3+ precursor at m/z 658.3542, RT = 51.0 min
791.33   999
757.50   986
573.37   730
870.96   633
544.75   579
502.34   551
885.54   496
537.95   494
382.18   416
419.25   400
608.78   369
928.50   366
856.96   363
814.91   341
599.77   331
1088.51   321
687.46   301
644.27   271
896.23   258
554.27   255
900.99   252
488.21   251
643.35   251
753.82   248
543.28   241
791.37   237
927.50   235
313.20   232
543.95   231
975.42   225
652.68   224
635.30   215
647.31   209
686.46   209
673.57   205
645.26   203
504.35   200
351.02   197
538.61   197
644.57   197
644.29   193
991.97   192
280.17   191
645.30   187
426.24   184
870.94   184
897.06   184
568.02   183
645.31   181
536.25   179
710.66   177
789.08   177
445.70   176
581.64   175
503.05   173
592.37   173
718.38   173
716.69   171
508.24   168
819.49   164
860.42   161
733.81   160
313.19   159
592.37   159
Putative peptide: AARDDDFPSLQAIARIIT (almost certain, 99%)
Modifications: none; Molecular formula: C86H141N25O28; Monoisotopic mass: 1972.0378 Da; Matched intensity: 45%; Backbone bonds with an ion: 10 of 17; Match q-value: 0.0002; Protein's organism: Mus musculus; Stretches of unproven order: A1-D6, P8-S9, R15-I16
Fragment annotation: y4 = 502.34, y5 = 573.37, y6 = 686.46, y7 = 757.50, y8 = 885.54, b6 = 644.27, b7 = 791.33, b9 = 975.42, b9 2+ = 488.21, b10 = 1088.51, b10 2+ = 544.75, b11 2+ = 608.78, b16 2+ = 870.96, b17 2+ = 927.50, b10-NH3 2+ = 536.25, b11-H2O 2+ = 599.77, b12-H2O 2+ = 635.30, precursor-NH3 3+ = 652.68, int(LQA) = 313.19, int(PSLQ) = 426.24

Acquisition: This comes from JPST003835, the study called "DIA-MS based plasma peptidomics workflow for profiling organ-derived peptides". Derived from Mus musculus. The sample: material: liver; extract: endogenous peptide extract. No enzymatic digestion preceded the measurement of these peptides. The spectra were recorded on timsTOF HT.